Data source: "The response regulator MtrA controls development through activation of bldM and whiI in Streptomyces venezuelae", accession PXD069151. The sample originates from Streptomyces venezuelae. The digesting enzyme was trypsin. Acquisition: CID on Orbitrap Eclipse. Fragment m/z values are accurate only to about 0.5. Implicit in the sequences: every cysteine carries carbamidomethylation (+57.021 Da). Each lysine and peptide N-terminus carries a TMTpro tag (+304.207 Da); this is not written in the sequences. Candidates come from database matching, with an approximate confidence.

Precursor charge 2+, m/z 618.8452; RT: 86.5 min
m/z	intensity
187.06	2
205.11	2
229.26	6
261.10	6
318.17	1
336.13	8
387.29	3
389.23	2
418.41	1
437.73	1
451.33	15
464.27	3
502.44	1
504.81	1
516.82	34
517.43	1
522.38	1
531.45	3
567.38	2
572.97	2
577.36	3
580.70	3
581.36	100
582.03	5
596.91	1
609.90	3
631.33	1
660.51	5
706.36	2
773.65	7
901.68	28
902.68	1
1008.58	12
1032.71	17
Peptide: LIELQMEG
Certainty: 0.99
PTMs: only the fixed ones
Elemental formula: C48[13C]7H94N10[15N]2O17S
Calculated mass: 1235.6756 Da
Error: +0.2 ppm
Cleavages seen: 6 of 7
From protein: Fe-S cluster assembly protein SufB (sufB, A0A5P2C450)
Species: Streptomyces venezuelae
Assignments:
187.06: y2-H2O
205.11: y2
336.13: y3
418.41: b1
464.27: y4
531.45: b2
577.36: y5
609.90: precursor-H2O++
660.51: b3
706.36: y6
773.65: b4
901.68: b5
902.68: b5 iso1
1032.71: b6